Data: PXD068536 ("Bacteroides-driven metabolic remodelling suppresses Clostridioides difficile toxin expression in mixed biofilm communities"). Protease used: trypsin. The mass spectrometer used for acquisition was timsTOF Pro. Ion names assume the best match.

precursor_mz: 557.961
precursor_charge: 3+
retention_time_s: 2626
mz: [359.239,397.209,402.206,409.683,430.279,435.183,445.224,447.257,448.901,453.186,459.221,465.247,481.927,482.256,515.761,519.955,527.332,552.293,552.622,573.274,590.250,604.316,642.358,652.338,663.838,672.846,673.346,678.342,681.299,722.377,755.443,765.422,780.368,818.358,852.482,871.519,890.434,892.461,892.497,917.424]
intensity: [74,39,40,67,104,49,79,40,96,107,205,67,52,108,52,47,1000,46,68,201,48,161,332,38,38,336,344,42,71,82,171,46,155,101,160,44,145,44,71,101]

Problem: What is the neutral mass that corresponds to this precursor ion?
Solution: 1670.861 Da, the result of (m/z minus 1.00728) times 3.

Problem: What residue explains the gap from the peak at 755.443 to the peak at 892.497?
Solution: Here the gap is 137.054, a match for histidine (H) with its residue mass of 137.059.

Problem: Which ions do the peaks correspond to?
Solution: 359.24 y3 +IAR | 430.28 y4 +A | 527.33 y5 +P | 642.36 y6 +D | 755.44 y7 +L | 892.50 y8 +H | 604.32 y10 2+ +WE | 672.85 y11 2+ +H | 448.90 y11 3+ | 722.38 y12 2+ +V | 465.25 b4 | 780.37 b6 +WE | 917.42 b7 +H | 459.22 b7 2+ | 515.76 b8 2+ +L | 573.27 b9 2+ +D | 663.84 y11-H2O 2+ | 397.21 int LDPA | 453.19 int HWE | 590.25 int HWEH | 673.35 y11 2+ M+1

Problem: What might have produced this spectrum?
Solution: DLVHWEHLDPAIAR (0.99)